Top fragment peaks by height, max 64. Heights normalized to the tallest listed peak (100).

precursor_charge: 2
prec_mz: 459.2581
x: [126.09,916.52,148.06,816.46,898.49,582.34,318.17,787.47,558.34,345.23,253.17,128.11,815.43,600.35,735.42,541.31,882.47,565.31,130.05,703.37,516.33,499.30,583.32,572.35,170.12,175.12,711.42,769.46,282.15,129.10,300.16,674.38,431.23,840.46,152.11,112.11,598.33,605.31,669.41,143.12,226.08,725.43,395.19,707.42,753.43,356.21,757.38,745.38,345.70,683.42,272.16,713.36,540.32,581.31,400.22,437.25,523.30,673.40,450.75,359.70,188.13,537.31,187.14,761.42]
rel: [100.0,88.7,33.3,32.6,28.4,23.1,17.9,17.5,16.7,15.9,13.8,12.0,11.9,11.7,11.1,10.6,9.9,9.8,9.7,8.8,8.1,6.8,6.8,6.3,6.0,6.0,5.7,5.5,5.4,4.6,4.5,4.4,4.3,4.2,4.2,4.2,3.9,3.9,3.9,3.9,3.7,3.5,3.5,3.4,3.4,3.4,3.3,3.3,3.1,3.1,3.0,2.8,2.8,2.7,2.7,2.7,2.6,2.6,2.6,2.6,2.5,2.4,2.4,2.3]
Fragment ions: nothing assigned
Peptide candidates: none found
Neutral mass: 916.502 Da

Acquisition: The sample under study is from Homo sapiens. The sample: strain: HEK293T; material: cell lysate pulldown; extract: neutravidin affinity pulldown. The proteins underwent trypsin digestion. Run on Orbitrap Exploris 480. Fragment peaks have been charge-reduced to 1+ wherever their charge could be determined.